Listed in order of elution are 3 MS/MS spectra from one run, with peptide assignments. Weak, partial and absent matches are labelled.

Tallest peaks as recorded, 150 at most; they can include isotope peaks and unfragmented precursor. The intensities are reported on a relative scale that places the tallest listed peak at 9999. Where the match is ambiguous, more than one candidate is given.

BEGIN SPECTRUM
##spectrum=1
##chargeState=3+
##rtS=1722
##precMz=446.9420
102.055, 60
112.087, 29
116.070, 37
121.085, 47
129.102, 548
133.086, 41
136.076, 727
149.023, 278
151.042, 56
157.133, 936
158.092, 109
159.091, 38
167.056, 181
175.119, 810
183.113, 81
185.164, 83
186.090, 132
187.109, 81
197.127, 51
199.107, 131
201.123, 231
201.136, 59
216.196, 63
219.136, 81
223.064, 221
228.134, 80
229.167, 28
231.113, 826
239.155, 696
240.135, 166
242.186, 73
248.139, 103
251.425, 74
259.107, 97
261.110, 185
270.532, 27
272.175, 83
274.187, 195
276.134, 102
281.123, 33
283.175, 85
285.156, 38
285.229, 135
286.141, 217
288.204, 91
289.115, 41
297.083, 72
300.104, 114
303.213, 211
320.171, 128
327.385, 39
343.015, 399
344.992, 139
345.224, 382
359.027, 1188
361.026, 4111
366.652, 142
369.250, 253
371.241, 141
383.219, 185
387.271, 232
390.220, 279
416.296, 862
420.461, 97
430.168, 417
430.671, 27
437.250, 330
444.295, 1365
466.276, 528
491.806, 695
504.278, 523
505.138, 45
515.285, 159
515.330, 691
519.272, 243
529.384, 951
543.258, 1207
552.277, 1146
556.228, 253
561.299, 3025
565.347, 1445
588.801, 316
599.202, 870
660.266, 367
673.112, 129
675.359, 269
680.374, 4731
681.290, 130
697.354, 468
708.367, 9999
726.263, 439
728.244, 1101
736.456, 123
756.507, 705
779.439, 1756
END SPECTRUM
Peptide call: DLKPENLLLKR (0.90)
Fragment assignments: 102.055: imm. E, 112.087: imm. R-NH3, 158.092: y1-NH3+, 175.119: y1+, 201.123: a2+, 303.213: y2+, 416.296: y3+, 491.806: y8++, 529.384: y4+, 697.354: b6+, 756.507: y6+

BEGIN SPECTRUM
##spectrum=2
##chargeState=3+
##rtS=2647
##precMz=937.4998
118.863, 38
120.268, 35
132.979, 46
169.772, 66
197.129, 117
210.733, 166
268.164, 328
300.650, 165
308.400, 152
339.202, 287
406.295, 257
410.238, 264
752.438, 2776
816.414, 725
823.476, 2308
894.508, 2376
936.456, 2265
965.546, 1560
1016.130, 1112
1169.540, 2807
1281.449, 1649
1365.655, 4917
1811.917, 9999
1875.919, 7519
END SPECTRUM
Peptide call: NSTPSRDTAPAAPVPVAAAAAAAPAAAAVPR (0.60)
Fragment assignments: 197.129: internal-PV, 268.164: internal-APV, 339.202: internal-AAPV, 410.238: internal-PVAAA, 752.438: y8+, 823.476: y9+, 894.508: y10+, 965.546: y11+, 1169.540: b12+, 1365.655: b14+

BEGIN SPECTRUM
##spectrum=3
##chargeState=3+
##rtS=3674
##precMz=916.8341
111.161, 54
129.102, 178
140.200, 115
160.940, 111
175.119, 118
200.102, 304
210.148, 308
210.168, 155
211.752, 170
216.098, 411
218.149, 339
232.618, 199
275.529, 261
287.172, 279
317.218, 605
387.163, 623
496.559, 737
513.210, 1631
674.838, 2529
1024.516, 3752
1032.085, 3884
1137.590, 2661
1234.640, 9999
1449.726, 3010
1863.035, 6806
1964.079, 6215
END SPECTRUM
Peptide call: TGGVNGSIVTPEALARPENAGLEVVVAK (0.60)
Fragment assignments: 129.102: y1-H2O+, 216.098: b3+, 218.149: y2+, 317.218: y3+, 1032.085: y20++, 1863.035: y18+, 1964.079: y19+

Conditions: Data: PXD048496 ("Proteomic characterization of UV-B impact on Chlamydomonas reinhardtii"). The sample was obtained from Chlamydomonas reinhardtii. The peptides come from proteins digested with trypsin. Instrument = Q Exactive HF.